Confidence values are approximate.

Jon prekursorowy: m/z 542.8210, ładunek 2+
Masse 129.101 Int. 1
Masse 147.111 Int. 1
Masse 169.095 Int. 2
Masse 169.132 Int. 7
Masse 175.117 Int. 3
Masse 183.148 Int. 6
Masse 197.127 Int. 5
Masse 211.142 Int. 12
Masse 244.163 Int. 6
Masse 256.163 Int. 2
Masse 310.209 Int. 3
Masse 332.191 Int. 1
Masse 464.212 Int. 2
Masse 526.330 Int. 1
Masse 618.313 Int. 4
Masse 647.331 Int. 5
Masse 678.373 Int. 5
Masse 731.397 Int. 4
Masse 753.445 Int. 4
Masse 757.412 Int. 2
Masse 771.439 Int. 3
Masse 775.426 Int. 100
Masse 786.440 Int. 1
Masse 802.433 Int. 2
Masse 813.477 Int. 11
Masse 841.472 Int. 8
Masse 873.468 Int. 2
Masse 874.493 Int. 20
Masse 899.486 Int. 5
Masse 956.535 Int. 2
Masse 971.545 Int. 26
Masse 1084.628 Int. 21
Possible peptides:
1. LPVNSRSRR: 0.90
Elemental formula: C44H81N19O13
Calculated monoisotopic mass: 1083.6261 Da
Bonds covered: 4 of 8
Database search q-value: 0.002
From protein: 2-phytyl-1,4-beta-naphthoquinone methyltransferase, chloroplastic (MENG, A0A5S9VPV5)
Order not shown by the fragments: N4-R8
Assigned peaks: {"internal-PV-CO": 169.132, "y1": 175.117, "a2": 183.148, "internal-PV": 197.127, "b2": 211.142, "b3": 310.209, "y6-H2O": 757.412, "y6": 775.426, "y7": 874.493, "y8": 971.545, "p": 1084.628}

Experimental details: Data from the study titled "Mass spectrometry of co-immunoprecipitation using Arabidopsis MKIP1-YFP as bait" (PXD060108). Organism: Arabidopsis thaliana. Experimental condition: strain: Col-0; extract: anti-YFP co-immunoprecipitate. Digestion of the proteins employed trypsin. Mass spectrometer: Q Exactive. Where isotope peaks gave a fragment's charge, it was converted to its singly charged m/z.